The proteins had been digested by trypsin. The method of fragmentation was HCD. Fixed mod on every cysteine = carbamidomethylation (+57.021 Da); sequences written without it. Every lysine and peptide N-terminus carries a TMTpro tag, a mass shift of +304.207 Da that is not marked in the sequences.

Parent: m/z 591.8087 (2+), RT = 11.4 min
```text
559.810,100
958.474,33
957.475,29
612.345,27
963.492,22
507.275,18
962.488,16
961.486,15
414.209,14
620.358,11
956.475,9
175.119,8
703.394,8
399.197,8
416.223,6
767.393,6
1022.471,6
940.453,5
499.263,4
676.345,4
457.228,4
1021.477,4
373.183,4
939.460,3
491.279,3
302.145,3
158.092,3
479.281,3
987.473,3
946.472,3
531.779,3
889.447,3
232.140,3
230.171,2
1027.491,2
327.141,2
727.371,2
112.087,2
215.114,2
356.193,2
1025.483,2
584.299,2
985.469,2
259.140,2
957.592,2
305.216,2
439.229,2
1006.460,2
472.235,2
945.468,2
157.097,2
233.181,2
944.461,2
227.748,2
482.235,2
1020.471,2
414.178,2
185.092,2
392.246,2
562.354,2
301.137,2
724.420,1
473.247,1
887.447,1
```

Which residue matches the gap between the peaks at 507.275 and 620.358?
The observed gap, 113.083, agrees with the residue mass of leucine or isoleucine (L/I), 113.084.

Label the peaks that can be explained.
m/z 112.087: R-NH3 immonium
m/z 158.092: y1-NH3
m/z 175.119: y1
m/z 215.114: y2-NH3
m/z 232.140: y2
m/z 302.145: y3-NH3
m/z 305.216: tag ion
m/z 392.246: b1
m/z 399.197: y4-NH3
m/z 416.223: y4
m/z 479.281: a2
m/z 499.263: y5-CH4SO
m/z 507.275: b2
m/z 559.810: precursor-CH4SO 2+
m/z 612.345: y6-CH4SO
m/z 620.358: b3
m/z 676.345: y6
m/z 703.394: b4-CH4SO
m/z 727.371: y7-CH4SO
m/z 767.393: b4

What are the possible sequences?
SDIM(ox)PSGR
Chance of being right: 99%
Runners-up: none in contention